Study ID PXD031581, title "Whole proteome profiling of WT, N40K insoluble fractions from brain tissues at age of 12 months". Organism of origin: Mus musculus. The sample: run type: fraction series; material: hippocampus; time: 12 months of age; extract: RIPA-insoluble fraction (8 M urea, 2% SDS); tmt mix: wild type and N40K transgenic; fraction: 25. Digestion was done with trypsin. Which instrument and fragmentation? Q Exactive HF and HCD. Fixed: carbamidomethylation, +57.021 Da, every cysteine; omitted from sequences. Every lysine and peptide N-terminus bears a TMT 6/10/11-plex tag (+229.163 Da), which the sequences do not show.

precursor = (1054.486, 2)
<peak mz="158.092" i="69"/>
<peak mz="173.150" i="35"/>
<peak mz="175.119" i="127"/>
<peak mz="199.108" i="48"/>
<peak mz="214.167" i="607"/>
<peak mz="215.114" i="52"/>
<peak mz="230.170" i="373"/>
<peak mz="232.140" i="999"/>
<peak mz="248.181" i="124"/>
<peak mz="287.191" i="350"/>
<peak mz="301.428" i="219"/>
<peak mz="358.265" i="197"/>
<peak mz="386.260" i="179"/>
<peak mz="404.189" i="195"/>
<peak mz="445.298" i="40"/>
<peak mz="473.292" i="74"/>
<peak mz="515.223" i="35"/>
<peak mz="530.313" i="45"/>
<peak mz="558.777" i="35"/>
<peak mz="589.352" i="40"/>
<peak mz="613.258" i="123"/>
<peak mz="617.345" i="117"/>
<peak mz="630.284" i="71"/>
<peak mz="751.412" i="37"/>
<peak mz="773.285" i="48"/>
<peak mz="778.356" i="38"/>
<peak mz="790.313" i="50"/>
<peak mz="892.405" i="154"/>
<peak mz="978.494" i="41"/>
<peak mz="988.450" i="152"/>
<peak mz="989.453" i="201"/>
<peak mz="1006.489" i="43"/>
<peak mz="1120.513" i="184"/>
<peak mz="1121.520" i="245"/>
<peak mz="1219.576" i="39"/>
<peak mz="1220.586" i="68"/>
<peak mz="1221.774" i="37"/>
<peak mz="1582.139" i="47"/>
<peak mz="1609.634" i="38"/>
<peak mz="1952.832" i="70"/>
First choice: GVSGSCN[Deamidated]IDVVCPEGDGR
Match confidence: high, 98%
Molecular formula: C81[13C]4H139N24[15N]O33S2 | Monoisotopic mass: 2106.9513 Da | Backbone bonds with an ion: 13 of 17 | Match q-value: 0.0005 | From protein: Protease 1 (P15636) | Protein's organism: Achromobacter lyticus | Precursor neutral mass: 2106.957 Da | Stretches of unproven order: C6-N7, I8-D9, P13-E14, G15-D16
Ions assigned: 175.12 y1 | 232.14 y2 | 404.19 y4 | 630.28 y6 | 790.31 y7 | 988.45 y9 | 287.19 b1 | 386.26 b2 | 473.29 b3 | 530.31 b4 | 617.35 b5 | 892.41 b7 | 1120.51 b9 | 1219.58 b10 | 158.09 y1-NH3 | 215.11 y2-NH3 | 515.22 y5-H2O | 613.26 y6-NH3 | 773.29 y7-NH3 | 358.27 a2 | 445.30 a3 | 589.35 a5 | 230.17 cleaved tag | 1121.52 b9 isotope